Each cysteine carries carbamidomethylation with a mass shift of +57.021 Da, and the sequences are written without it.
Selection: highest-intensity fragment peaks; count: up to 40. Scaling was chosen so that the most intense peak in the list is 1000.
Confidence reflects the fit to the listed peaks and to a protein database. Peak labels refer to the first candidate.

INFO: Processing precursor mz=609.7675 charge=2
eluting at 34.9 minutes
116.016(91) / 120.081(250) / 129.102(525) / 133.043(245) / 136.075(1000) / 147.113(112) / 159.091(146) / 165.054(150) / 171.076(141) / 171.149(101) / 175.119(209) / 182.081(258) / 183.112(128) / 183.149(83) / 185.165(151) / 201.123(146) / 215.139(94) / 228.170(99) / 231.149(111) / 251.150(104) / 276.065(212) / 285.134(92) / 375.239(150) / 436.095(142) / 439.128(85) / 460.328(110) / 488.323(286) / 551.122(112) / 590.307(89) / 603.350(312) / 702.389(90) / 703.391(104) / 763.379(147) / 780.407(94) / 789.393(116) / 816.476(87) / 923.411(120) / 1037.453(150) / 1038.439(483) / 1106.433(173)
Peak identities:
- imm. F, 120.081
- imm. C(cam), 133.043
- imm. Y, 136.075
- y1, 182.081
- b2, 228.170
- b3, 375.239
- int. DCC, 436.095
- y3-NH3, 439.128
- a4, 460.328
- b4, 488.323
- b5, 603.350
- b6, 763.379
- b7, 923.411
- b8, 1037.453
Likeliest peptide: KVFLDCCNY
Certainty: confident, 99%
Mods: only the fixed ones | Formula: C53H79N13O16S2 | Theoretical neutral mass: 1217.5209 Da | Mass error: -0.4 ppm | Intensity explained: 46% | Organism: Homo sapiens | Measured neutral mass: 1217.520 Da | Peptide ends: one end was not made by the enzyme | Residues whose order the peaks leave open: K1-V2

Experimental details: Taxon: Homo sapiens. The study characterizes the extracellular matrix of primary liver cancers (hepatocellular carcinoma and cholangiocarcinoma) by decellularizing tumor and adjacent liver tissue and profiling the matrix proteome, alongside mechanical testing. Tumor and adjacent non-tumor matrix scaffolds from patients were analyzed by label-free proteomics, some with repeat injections. Protease used: trypsin. Spectra were acquired by HCD fragmentation; the instrument was Orbitrap Fusion Lumos.